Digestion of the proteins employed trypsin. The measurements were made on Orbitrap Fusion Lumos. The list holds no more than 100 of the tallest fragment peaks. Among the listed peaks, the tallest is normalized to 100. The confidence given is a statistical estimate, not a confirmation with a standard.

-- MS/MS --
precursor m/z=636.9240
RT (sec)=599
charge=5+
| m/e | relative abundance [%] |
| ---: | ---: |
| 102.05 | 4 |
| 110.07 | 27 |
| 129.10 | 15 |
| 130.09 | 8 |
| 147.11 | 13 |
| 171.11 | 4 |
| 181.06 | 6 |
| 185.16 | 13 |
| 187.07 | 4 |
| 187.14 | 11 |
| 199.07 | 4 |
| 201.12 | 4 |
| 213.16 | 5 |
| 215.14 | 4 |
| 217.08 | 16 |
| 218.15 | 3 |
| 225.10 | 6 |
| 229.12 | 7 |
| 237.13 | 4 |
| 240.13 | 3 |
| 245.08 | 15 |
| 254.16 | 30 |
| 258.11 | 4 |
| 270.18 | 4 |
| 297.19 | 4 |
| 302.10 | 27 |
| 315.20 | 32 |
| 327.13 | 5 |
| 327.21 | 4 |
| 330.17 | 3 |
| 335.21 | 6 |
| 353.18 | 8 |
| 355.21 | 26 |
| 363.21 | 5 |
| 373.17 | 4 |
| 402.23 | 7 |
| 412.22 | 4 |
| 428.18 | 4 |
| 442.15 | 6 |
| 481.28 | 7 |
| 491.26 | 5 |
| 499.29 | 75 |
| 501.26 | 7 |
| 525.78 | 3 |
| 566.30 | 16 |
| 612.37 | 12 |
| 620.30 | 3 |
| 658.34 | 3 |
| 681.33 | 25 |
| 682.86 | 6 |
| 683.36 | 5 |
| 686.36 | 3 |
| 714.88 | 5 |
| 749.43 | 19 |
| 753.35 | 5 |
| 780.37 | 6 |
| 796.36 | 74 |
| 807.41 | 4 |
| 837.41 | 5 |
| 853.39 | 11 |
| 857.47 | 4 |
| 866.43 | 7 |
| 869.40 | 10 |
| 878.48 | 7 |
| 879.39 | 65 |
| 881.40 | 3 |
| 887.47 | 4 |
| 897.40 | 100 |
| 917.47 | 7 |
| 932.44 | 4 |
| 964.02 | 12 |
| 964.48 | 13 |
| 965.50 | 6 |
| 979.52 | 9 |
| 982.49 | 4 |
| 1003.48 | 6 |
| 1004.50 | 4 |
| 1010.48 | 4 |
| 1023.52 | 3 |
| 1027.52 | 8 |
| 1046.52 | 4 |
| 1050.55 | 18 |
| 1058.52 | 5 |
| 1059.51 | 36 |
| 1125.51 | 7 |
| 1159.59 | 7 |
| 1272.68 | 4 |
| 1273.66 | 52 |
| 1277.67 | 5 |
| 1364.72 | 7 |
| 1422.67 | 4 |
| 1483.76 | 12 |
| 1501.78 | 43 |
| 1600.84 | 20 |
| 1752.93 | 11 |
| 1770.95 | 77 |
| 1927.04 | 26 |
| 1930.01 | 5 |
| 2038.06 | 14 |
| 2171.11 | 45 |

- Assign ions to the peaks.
  102.05,Imm-E
110.07,Imm-H
129.10,y1-H2O
130.09,y1-NH3
147.11,y1
171.11,internal GL
185.16,internal LV-CO
187.07,internal EG
187.14,internal TL-CO
199.07,internal DT-H2O
201.12,y2-NH3
213.16,internal LV
215.14,internal TL
217.08,internal DT
218.15,y2
225.10,internal HS
229.12,internal LD
237.13,b2-NH3
245.08,internal DE
254.16,b2
270.18,internal VGL
297.19,y3-H2O
302.10,internal DEG
315.20,y3
327.13,internal PND
330.17,internal DTL
353.18,internal PSPA
355.21,b3
402.23,y4
442.15,internal PNDD
499.29,y5
501.26,y14+++
525.78,y10++
566.30,b5
612.37,y6
681.33,b6
682.86,y13++
749.43,y7
796.36,b7
857.47,y16++
869.40,a8
879.39,b8-H2O
897.40,b8
964.02,y19++
979.52,y9
982.49,a9
1010.48,b9
1050.55,y10
1125.51,b10
1277.67,y12
1364.72,y13
1483.76,y14-H2O
1501.78,y14
1600.84,y15
1752.93,y17-H2O
1770.95,y17
1927.04,y19
2038.06,y20-H2O
2171.11,y21

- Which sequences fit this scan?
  {"RPTPNDDTLDEGVGLVHSNIATEHIPSPAK": "firm, 99%"}

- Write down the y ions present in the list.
  y1, y2, y3, y4, y5, y6, y7, y9, y10, y12, y13, y14, y15, y16, y17, y19 and y21.

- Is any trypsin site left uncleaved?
  No missed sites.

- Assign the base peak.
  The m/z 897.40 peak is b8, meaning the first 8 residues (RPTPNDDT), charge 1+.